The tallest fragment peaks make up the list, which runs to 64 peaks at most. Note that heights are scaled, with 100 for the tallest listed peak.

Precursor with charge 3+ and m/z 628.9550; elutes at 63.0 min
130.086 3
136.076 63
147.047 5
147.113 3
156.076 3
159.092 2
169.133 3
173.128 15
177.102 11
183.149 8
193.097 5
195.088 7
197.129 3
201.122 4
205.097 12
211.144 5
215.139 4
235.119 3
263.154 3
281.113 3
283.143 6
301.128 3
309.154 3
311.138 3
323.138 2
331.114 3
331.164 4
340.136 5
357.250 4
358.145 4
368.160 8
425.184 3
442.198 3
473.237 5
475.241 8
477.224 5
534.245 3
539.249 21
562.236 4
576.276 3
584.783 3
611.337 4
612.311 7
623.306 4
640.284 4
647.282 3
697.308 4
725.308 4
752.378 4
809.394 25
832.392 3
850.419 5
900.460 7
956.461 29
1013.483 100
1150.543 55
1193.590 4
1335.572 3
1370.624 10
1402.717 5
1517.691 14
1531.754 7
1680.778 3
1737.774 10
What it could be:
1. FGYFGYHGFGGRPPYY 99%
Formula: C95H113N21O21
Monoisotopic mass: 1883.8420 Da
Mass error: +0.6 ppm
Explained intensity: 67%
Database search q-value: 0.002
Protein match: Enamelin (ENAM, Q9NRM1)
Position in protein: 200-215
Taxon: Homo sapiens
Observed mass: 1883.843 Da
Peak assignments: y9 = 1013.483, immonium Y = 136.076, y10 = 1150.543, y8 = 956.461, y7 = 809.394, y4 = 539.249, y13 = 1517.691, b2 = 205.097, a2 = 177.102, y12 = 1370.624, y15 = 1737.774, b3 = 368.160, HG internal = 195.088, YF-28 internal = 283.143, y6 = 752.378, YF internal = 311.138, YH internal = 301.128, GYFG internal = 425.184, y3 = 442.198

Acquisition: Source species: Homo sapiens. Sample details: material: tooth enamel (archaeological remains). Digestion: none; peptides measured without protease treatment. Recorded on Q Exactive.